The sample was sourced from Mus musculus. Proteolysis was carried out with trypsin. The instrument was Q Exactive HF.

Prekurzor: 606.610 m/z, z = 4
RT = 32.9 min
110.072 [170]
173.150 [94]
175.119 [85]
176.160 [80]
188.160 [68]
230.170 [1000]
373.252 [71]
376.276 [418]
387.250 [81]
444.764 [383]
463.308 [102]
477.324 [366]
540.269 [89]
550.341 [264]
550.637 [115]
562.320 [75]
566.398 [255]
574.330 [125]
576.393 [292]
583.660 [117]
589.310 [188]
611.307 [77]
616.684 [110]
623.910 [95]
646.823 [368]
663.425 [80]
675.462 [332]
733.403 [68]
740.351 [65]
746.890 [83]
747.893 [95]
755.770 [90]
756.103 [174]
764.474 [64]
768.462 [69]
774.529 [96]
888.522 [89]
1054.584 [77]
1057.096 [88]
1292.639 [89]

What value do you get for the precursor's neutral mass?
2422.411 Da, where the mass equals 4 times (m/z − 1.00728).

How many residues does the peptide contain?
14 residues in total.

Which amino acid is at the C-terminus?
K, lysine.

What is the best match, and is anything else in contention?
[+229.1629]-K[+229.1629]GEDSSDDK[+229.1629]VVVTK[+229.1629] [99%]

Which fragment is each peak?
230.170 cleaved tag, 376.276 y1, 387.250 b3²⁺, 444.764 b4²⁺, 477.324 y2, 550.637 b9³⁺, 566.398 y6²⁺, 576.393 y3, 583.660 b10³⁺, 589.310 b7²⁺, 616.684 b11³⁺, 623.910 y7²⁺, 646.823 b8²⁺, 675.462 y4, 768.462 y10²⁺, 774.529 y5, 888.522 b4, 1292.639 b8

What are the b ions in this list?
b3, b4, b7, b8, b9, b10 and b11.